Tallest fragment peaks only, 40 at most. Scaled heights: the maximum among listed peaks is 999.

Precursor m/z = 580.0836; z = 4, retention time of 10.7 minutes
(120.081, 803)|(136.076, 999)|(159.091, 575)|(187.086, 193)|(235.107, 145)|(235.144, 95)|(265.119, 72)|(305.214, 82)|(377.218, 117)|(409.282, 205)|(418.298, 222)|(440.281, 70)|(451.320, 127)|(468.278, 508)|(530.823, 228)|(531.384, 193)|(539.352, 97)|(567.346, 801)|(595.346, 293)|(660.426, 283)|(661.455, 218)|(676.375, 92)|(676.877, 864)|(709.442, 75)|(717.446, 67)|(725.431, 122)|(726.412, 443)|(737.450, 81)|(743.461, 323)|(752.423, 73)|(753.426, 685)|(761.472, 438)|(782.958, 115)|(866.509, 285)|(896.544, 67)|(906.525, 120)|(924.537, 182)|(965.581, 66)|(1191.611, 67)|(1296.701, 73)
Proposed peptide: [TMTpro]-YVWLVYEQDRPLK[TMTpro] (high)
PTMs: a TMTpro tag on the N-terminus and a TMTpro tag on K13
Precursor mass error: -3.2 ppm
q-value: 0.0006
Protein: Phosphatidylethanolamine-binding protein 1 (PEBP1, P30086)
Position in protein: 120-132
Taxon: Homo sapiens
Neutral mass: 2316.305 Da
Residues whose order the peaks leave open: Q8-D9, P11-L12
Annotated peaks: 136.076 Imm-Y; 159.091 Imm-W; 305.214 cleaved tag; 409.282 y4++; 440.281 a1; 451.320 y1; 468.278 b1; 530.823 y6++; 539.352 a2; 567.346 b2; 595.346 y7++; 661.455 y3; 676.877 y8++; 725.431 a3; 726.412 y9++; 753.426 b3; 782.958 y10++; 866.509 b4; 965.581 b5

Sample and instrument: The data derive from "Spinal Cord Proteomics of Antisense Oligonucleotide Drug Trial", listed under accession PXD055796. Organism of origin: Homo sapiens. Conditions of this sample: run type: fraction series; material: spinal cord tissue; extract: high-pH reversed-phase peptide fraction; fraction: 25. Enzyme used for proteolysis: trypsin. The measurements used Orbitrap Astral as the mass spectrometer and HCD for fragmentation.